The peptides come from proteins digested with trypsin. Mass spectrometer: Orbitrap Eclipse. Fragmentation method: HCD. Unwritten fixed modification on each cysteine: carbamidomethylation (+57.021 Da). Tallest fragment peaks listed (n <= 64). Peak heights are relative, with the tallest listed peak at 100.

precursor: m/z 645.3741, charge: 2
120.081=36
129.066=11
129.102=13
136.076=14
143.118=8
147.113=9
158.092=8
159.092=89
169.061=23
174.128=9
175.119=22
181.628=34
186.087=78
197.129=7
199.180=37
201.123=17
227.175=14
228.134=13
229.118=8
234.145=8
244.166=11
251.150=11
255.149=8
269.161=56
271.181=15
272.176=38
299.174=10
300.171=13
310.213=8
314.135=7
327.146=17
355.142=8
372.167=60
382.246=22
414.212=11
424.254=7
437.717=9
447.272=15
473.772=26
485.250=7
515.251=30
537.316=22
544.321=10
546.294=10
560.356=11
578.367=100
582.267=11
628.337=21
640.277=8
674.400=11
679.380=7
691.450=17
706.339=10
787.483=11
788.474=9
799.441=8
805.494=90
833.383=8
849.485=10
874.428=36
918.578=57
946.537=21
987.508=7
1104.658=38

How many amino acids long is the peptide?
The peptide is 11 residues long.

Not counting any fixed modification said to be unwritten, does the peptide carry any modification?
None.

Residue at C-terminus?
Leucine or isoleucine, L/I.

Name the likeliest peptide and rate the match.
GQWINLPVLHL (firm)

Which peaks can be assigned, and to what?
y5 578.37 | y7 805.49 | Imm-W 159.09 | b2 186.09 | b3 372.17 | y8 918.58 | y2 269.16 | int WI-CO 272.18 | y9 1104.66 | b2-NH3 169.06 | y3 382.25 | y6 691.45 | int PVLH 447.27 | int IN 228.13 | int WI 300.17 | int WIN 414.21 | b5-NH3 582.27 | y2-H2O 251.15 | y9-NH3²⁺ 544.32 | y7-NH3 788.47 | int LPV 310.21 | b3-NH3 355.14 | a2 158.09 | int PV 197.13 | int NLPV 424.25 | b4 485.25

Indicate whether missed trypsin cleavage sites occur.
There are none.

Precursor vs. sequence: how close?
From the calculated m/z, 645.3719, an error of +3.5 ppm follows.

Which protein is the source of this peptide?
Aladin (Aaas, G3HV48), residues 40 to 50.

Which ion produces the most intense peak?
m/z 578.367: y5, the last 5 residues (PVLHL), charge 1+.